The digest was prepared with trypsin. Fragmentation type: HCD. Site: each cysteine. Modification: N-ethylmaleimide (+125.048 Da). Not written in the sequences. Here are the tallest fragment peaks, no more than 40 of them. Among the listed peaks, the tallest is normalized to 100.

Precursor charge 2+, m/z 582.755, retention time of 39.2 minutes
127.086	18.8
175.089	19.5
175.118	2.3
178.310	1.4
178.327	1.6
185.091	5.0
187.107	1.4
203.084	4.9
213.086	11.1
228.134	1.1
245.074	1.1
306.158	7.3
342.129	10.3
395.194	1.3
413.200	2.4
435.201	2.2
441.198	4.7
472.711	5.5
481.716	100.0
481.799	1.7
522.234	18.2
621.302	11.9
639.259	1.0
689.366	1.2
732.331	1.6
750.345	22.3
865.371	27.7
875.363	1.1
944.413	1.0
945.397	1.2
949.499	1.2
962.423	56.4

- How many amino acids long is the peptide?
  10 residues long.

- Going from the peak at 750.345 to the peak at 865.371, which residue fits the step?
  The gap comes to 115.026. The residue that fits is aspartate (D), residue mass 115.027.

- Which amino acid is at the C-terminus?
  It is arginine (R).

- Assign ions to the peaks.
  {"y1": 175.118, "y2": 306.158, "y3": 435.201, "y4": 522.234, "y5": 621.302, "y6": 750.345, "y7": 865.371, "y8": 962.423, "y8²⁺": 481.716, "b2": 203.084, "y6-H2O": 732.331, "y8-H2O": 944.413, "y8-NH3": 945.397, "y8-H2O²⁺": 472.711, "a2": 175.089, "internal-PD-CO": 185.091, "internal-VS": 187.107, "internal-PD": 213.086, "internal-DE": 245.074, "internal-PDE": 342.129, "internal-PDEV": 441.198}

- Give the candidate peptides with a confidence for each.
  AMPDEVSEMR
Estimated confidence: 99%